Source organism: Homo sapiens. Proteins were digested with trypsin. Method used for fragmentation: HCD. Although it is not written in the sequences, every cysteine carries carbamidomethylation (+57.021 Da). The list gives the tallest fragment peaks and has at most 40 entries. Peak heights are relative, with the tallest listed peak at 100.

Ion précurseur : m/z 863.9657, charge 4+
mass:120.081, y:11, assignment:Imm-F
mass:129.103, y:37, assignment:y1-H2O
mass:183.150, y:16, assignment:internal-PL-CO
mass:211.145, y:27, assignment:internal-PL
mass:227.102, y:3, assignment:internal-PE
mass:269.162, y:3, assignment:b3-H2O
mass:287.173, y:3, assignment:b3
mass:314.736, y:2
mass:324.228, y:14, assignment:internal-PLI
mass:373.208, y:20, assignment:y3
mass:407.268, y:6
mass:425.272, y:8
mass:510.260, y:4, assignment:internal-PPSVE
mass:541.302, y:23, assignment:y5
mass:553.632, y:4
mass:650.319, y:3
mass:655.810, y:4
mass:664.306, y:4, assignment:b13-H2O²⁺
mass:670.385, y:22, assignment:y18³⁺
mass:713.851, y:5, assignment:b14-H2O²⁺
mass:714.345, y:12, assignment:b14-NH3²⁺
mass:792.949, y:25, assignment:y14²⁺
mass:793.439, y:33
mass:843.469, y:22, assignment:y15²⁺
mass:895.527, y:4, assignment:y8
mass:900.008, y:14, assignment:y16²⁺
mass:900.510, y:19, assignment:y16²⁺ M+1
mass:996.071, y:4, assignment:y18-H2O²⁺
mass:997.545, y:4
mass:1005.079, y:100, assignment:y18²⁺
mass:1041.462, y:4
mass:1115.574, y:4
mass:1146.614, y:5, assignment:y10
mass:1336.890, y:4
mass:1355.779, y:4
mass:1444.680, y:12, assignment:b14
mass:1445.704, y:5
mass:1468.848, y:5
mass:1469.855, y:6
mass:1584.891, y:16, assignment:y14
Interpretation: GTKPPSVEDGFQ[Deamidated]TVPLITPLEVNHLQLPAPEK
Match probability: 0.75
Other contenders: GTKPPSVEDGFQTVPLITPLEVNHLQLPAPEK with an M+1 precursor (prob. 0.15)
Protein match: Neuronal vesicle trafficking-associated protein 2 (NSG2, Q9Y328) | Organism: Homo sapiens | Precursor neutral mass: 3451.834 Da